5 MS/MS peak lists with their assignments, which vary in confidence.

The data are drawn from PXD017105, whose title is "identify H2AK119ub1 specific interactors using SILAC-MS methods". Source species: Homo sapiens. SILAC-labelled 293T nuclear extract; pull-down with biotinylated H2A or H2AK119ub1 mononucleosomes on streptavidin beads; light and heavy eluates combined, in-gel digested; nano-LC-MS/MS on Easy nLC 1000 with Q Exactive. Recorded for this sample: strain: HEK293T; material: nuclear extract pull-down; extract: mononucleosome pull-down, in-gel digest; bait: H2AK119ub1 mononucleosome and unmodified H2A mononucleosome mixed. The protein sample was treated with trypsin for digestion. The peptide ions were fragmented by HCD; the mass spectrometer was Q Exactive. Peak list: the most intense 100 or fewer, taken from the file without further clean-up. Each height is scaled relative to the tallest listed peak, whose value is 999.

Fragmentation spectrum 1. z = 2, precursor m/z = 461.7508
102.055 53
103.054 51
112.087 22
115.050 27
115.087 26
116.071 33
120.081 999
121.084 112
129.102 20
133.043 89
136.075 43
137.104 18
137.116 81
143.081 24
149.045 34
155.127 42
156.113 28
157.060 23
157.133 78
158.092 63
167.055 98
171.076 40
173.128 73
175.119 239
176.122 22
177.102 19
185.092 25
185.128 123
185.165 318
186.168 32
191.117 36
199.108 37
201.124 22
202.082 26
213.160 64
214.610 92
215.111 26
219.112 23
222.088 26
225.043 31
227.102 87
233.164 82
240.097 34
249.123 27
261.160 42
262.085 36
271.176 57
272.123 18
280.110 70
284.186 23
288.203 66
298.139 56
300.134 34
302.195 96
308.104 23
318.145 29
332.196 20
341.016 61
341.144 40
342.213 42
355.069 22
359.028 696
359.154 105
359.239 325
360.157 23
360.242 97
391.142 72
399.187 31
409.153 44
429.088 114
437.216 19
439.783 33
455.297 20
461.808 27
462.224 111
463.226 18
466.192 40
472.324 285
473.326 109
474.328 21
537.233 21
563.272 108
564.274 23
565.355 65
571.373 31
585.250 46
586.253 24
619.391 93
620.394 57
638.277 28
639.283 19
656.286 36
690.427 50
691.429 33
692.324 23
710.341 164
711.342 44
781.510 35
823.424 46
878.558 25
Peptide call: VLFTC(cam)FK(+8), moderate
Annotation:
y1	155.127
y2	302.195
y4	563.272
y5	710.341
y6	823.424
b2	213.160
y1-H2O	137.116
y2-H2O	284.186
y5-H2O	692.324
b3-H2O	342.213
a2	185.165
FTC(cam)-H2O internal	391.142
FTC(cam) internal	409.153
F immonium	120.081
C(cam) immonium	133.043
F immonium 13C	121.084
a2 13C	186.168
y4 13C	564.274
y5 13C	711.342

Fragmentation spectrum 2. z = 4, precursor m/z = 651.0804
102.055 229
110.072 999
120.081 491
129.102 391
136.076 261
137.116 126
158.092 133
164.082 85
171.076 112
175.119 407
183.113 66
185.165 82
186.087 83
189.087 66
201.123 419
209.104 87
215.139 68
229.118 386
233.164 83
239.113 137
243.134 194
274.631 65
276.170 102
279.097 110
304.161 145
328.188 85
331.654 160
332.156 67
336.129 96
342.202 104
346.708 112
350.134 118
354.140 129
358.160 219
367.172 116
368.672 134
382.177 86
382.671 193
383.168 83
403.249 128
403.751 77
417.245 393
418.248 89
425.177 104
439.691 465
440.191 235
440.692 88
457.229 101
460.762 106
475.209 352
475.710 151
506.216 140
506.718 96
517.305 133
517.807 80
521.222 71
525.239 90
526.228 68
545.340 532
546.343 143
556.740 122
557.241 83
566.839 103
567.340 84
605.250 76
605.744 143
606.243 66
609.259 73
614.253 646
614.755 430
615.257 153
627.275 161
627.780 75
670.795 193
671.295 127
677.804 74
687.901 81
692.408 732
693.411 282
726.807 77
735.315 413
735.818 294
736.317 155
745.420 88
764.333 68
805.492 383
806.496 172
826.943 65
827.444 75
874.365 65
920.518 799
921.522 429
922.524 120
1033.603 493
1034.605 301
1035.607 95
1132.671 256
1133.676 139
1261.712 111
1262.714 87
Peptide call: N(deam)THATTHNAYDLEVIDIFKIER, high
Monoisotopic mass: 2600.2871 Da; Matched intensity: 88%; Order taken from the database: N1-H3
Annotation:
y1	175.119
y2	304.161
y3	417.245
y4	545.340
y5	692.408
y5²⁺	346.708
y6	805.492
y6²⁺	403.249
y7	920.518
y7²⁺	460.762
y8	1033.603
y8²⁺	517.305
y9	1132.671
y9²⁺	566.839
y10	1261.712
y11²⁺	687.901
y12²⁺	745.420
y13²⁺	826.943
b3	354.140
b4	425.177
b5	526.228
b6	627.275
b7	764.333
b7²⁺	382.671
b8²⁺	439.691
b9²⁺	475.209
b10²⁺	556.740
b11²⁺	614.253
b12²⁺	670.795
b13²⁺	735.315
y1-NH3	158.092
b3-H2O	336.129
b6-H2O	609.259
b11-H2O²⁺	605.250
b11-NH3²⁺	605.744
b13-NH3²⁺	726.807
a2	189.087
NA internal	186.087
DL-CO internal	201.123
HA internal	209.104
LE-CO internal	215.139
DL internal	229.118
TH internal	239.113
LE internal	243.134
FK internal	276.170
YD internal	279.097
VID internal	328.188
LEV internal	342.202
AYD internal	350.134
DLE internal	358.160
DLEV internal	457.229
YDLE internal	521.222
E immonium	102.055
H immonium	110.072
F immonium	120.081
Y immonium	136.076
y6²⁺ 13C	403.751
y3 13C	418.248
b8²⁺ 13C	440.191
b8²⁺ 13C2	440.692
b9²⁺ 13C	475.710
y8²⁺ 13C	517.807
y4 13C	546.343
b10²⁺ 13C	557.241
y9²⁺ 13C	567.340
b11-NH3²⁺ 13C	606.243
b11²⁺ 13C	614.755
b11²⁺ 13C2	615.257
b12²⁺ 13C	671.295
y5 13C	693.411
b13²⁺ 13C	735.818
b13²⁺ 13C2	736.317
y6 13C	806.496
y13²⁺ 13C	827.444
y7 13C	921.522
y7 13C2	922.524
y8 13C	1034.605
y8 13C2	1035.607
y9 13C	1133.676
y10 13C	1262.714

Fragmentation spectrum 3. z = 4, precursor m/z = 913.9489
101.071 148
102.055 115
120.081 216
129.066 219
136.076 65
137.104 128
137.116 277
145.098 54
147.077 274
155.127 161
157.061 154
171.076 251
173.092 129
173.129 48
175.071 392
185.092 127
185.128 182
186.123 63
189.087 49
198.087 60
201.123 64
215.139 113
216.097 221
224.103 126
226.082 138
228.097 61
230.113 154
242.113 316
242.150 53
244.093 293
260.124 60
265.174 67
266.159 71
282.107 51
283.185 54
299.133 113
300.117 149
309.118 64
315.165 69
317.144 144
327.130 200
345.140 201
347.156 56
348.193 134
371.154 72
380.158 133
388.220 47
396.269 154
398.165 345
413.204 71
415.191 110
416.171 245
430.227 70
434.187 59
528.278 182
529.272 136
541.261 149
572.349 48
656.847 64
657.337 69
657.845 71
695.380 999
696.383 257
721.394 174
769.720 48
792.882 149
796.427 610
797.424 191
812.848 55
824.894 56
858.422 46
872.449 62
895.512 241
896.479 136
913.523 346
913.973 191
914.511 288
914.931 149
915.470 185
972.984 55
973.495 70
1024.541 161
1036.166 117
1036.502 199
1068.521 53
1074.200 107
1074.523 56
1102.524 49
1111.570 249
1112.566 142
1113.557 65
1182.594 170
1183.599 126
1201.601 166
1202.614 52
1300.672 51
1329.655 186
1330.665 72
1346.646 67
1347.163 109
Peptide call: SSSTALTTNVTEQTEK(+8)DGDK(+8)DVFASEVTPSDLQK(+8), high
Monoisotopic mass: 3651.7701 Da; Matched intensity: 58%; Order taken from the database: S3-A5, T7-A24, E26-V27, P29-D31
Annotation:
y1	155.127
y2	283.185
y3	396.269
y6	695.380
y6²⁺	348.193
y7	796.427
y9	1024.541
y10	1111.570
y28³⁺	1036.166
b2	175.071
b5	434.187
y1-H2O	137.116
y2-H2O	265.174
y2-NH3	266.159
b2-H2O	157.061
b3-H2O	244.093
b4-H2O	345.140
a2	147.077
TA-CO internal	145.098
ST-H2O internal	171.076
TA internal	173.092
VT-CO internal	173.129
PS internal	185.092
AL internal	185.128
ST internal	189.087
TN-H2O internal	198.087
VT internal	201.123
LT internal	215.139
TN internal	216.097
QT internal	230.113
STA-H2O internal	242.113
LQ internal	242.150
STA internal	260.124
PSD-H2O internal	282.107
TTN-H2O internal	299.133
PSD internal	300.117
TNV internal	315.165
TTN internal	317.144
SSTA internal	347.156
PSDL internal	413.204
LTTN internal	430.227
PSDLQ internal	541.261
Q immonium	101.071
E immonium	102.055
F immonium	120.081
y6 13C	696.383
y7 13C	797.424
y28³⁺ 13C	1036.502
y10 13C	1112.566

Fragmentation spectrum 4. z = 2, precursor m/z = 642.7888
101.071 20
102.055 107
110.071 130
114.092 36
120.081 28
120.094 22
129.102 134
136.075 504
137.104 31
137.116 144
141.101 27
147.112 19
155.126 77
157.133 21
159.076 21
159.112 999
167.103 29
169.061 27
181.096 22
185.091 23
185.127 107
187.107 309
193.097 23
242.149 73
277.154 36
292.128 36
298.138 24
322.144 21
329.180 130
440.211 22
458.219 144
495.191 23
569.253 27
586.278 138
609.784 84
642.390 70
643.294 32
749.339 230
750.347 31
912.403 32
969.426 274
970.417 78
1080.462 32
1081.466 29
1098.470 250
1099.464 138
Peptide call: SVEGYYQESGR(+10), very high
Monoisotopic mass: 1283.5658 Da; Matched intensity: 76%; Order taken from the database: S1-V2
Annotation:
y1	185.127
y2	242.149
y3	329.180
y4	458.219
y5	586.278
y6	749.339
y7	912.403
y8	969.426
y9	1098.470
b2	187.107
y4-H2O	440.211
y5-NH3	569.253
y9-H2O	1080.462
b3-H2O	298.138
a2	159.112
YQ internal	292.128
Q immonium	101.071
E immonium	102.055
Y immonium	136.075
y6 13C	750.347
y9-H2O 13C	1081.466
y9 13C	1099.464

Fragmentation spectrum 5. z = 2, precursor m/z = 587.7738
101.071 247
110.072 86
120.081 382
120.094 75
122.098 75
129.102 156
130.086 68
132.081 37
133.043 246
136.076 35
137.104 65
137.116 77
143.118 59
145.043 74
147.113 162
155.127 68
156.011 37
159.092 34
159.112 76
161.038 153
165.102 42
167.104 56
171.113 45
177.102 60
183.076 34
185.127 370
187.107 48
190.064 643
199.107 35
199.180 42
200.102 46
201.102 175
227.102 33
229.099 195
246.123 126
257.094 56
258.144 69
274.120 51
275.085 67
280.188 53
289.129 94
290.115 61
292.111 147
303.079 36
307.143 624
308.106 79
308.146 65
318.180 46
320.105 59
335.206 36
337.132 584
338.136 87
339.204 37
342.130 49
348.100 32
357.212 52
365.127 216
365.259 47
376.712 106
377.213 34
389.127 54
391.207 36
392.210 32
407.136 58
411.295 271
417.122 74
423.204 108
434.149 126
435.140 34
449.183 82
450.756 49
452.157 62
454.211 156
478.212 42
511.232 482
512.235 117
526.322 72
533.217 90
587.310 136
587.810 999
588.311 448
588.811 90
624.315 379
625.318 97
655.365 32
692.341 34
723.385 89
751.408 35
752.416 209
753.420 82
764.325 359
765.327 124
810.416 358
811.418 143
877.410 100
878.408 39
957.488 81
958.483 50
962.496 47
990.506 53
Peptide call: (cam)-C(cam)FSVLGFC(cam)K, moderate
Annotation:
y1	147.113
y2	307.143
y3	454.211
y4	511.232
y5	624.315
y6	723.385
y7	810.416
y8	957.488
b2	365.127
b3	452.157
y1-H2O	129.102
y1-NH3	130.086
y2-NH3	290.115
b3-H2O	434.149
b4-H2O	533.217
a1	190.064
a2	337.132
LG-CO internal	143.118
SV-CO internal	159.112
LG internal	171.113
SV internal	187.107
FC(cam) internal	308.106
LGF internal	318.180
SVLG internal	357.212
LGFC(cam) internal	478.212
F immonium	120.081
C(cam) immonium	133.043
y2 13C	308.146
a2 13C	338.136
y4 13C	512.235
y5 13C	625.318
y7 13C	811.418